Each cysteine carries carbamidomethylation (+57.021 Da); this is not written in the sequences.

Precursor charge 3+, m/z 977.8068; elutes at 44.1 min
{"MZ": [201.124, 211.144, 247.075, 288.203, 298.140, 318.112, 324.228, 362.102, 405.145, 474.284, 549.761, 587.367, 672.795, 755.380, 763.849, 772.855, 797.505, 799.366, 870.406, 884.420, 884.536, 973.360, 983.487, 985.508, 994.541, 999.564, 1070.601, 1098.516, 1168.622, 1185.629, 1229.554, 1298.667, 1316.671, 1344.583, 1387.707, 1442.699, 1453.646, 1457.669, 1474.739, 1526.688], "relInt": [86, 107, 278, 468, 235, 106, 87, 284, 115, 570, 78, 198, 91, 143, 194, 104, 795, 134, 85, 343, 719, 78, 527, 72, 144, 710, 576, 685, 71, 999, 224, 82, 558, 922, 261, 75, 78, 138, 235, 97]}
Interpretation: IPLMNGEEVDMDLSAMDADSPLLWIR 0.95
Modified residues: none
Molecular formula: C127H203N31O42S3
Precursor mass error: +4.1 ppm
Matched intensity: 88%
From protein: Transcription initiation factor TFIID subunit 2 (TAF2, Q6P1X5)
Position in protein: 604-629
Species: Homo sapiens
Observed mass: 2930.399 Da
Residues the ladder does not order: I1-P2, M4-E7, P21-L22, I25-R26
Fragment ions: y10 at 1185.629; b12 at 1344.583; y6 at 797.505; y7 at 884.536; y8 at 999.564; b10 at 1098.516; y9 at 1070.601; y3 at 474.284; y11 at 1316.671; b9 at 983.487; y2 at 288.203; b8 at 884.420; int DMD at 362.102; int DM at 247.075; y12 at 1387.707; y13 at 1474.739; b11 at 1229.554; y4 at 587.367; b7 at 755.380; b13 at 1457.669; int SAMD at 405.145; b2 at 211.144; int AMD at 318.112; b14-H2O at 1526.688; b3 at 324.228; int LS at 201.124; y11-H2O at 1298.667

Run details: Taxon: Homo sapiens. Experimental condition: strain: HEK293T; material: cells; treatment: MAGED2 wild type bait; genotype: MAGED2 wild type. Protease used: trypsin. Acquired with HCD fragmentation.